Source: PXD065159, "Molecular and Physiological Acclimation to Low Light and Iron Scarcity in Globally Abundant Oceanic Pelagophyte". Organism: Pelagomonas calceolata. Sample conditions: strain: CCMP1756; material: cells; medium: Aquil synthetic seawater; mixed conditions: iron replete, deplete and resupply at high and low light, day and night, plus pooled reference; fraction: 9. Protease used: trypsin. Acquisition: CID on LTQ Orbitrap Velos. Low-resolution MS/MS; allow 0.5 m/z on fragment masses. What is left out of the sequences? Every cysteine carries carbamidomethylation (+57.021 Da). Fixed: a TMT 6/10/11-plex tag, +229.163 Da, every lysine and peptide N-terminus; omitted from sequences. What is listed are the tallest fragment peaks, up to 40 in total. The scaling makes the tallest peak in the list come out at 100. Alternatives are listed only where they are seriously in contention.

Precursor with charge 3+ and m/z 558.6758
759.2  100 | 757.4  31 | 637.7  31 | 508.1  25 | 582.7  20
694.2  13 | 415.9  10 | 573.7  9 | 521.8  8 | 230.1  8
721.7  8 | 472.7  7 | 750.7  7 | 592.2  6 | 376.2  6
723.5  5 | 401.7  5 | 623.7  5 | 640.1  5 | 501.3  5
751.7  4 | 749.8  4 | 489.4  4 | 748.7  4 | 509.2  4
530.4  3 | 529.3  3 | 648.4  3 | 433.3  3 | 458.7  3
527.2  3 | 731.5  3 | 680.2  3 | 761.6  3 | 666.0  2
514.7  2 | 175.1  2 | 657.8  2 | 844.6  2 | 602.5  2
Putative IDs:
  NKELAMQLLR (99%)
Mods: only the fixed ones | Chemical formula: C68[13C]8H134N18[15N]2O19S | Precursor mass error: -0.5 ppm | Explained intensity: 29% | Source protein: Peptide chain release factor domain-containing protein (PECAL_1P18760, A0A8J2S8Q8) | Position in protein: 305-314 | Organism: Pelagomonas calceolata | Neutral mass: 1673.006 Da | Order not fixed by the main ion series: K2-E3
Interpreted peaks: y1 (175.1) | b3(2+) (415.9) | b5(2+) (508.1) | y4 (529.3) | b6(2+) (573.7) | b7(2+) (637.7) | y9(2+) (666.0) | b8(2+) (694.2) | y6 (731.5) | b9(2+) (750.7) | y7 (844.6)